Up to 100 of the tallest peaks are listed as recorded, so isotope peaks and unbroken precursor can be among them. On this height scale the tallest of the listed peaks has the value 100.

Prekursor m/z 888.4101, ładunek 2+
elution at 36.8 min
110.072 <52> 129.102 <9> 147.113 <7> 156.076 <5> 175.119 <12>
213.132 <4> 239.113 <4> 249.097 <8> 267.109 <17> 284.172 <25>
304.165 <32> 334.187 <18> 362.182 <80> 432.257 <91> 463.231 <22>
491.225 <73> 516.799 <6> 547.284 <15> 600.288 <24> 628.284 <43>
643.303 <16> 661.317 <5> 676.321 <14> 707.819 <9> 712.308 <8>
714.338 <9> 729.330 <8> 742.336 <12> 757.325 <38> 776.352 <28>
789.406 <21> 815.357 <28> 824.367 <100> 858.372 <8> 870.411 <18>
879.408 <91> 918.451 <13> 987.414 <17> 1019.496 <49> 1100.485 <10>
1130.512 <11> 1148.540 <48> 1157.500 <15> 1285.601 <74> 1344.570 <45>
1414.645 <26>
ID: [Gln->pyro-Glu]-QLHEHETELEDERK
How sure: 0.99
Also possible: none in contention
Elemental formula: C74H114N22O29
Explained intensity: 79%
Backbone bonds with an ion: 11 of 13
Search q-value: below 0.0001
Source protein: Myosin-11 (MYH11, P10587)
Protein's organism: Gallus gallus
Peak labels:
432.257  y3
879.408  precursor-H2O 2+
362.182  b3
1285.601  y10
491.225  b4
110.072  immonium H
1019.496  y8
1148.540  y9
1344.570  b11
628.284  b5
757.325  b6
815.357  b13 2+
776.352  y12 2+
1414.645  y11
600.288  a5
463.231  a4
789.406  y6
334.187  a3
267.109  internal-HE
987.414  b8
643.303  y10 2+
547.284  y4
676.321  y5
918.451  y7
1100.485  b9
129.102  y1-H2O
707.819  y11 2+
729.330  a6
858.372  b7
249.097  internal-HE-H2O
147.113  y1
239.113  internal-HE-CO

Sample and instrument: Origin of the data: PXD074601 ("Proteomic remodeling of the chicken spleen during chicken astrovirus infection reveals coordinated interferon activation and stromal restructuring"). The sample was prepared from Gallus gallus. Experimental condition: strain: specific-pathogen-free White Leghorn; material: spleen; time: 4 days post-infection. The sample was digested using trypsin. Spectra were acquired on Q Exactive.